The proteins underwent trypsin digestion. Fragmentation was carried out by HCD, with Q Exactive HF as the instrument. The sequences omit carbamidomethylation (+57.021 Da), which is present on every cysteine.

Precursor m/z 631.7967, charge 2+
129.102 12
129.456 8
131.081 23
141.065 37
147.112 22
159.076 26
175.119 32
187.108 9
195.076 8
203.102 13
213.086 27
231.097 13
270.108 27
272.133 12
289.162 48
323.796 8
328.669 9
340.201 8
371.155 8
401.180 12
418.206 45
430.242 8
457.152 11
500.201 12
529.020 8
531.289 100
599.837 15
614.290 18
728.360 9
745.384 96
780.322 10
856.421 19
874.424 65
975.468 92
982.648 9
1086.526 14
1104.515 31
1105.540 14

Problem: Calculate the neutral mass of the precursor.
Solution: 1261.579 Da. Working: subtract the proton mass 1.00728 from the m/z, then multiply by 2.

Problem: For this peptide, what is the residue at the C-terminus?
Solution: The residue is arginine (R).

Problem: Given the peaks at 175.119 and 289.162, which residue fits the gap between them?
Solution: The two peaks differ by 114.043; this matches asparagine (N), residue mass 114.043.

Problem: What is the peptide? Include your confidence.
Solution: GTETEDVIENR
Probability: 0.99

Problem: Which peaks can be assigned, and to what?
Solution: 531.29: y4, 745.38: y6, 975.47: y8, 874.42: y7, 289.16: y2, 418.21: y3, 141.07: b2-H2O, 175.12: y1, 1104.52: y9, 270.11: b3-H2O, 213.09: int TE-H2O, 159.08: b2, 131.08: a2, 856.42: y7-H2O, 203.10: int TE-CO, 231.10: int TE, 401.18: y3-NH3, 272.13: y2-NH3, 500.20: b5-H2O, 728.36: y6-NH3, 371.16: b4-H2O

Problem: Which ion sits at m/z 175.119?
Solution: m/z: 175.119 | Ion: y1 | Description: the last residue (R), charge 1+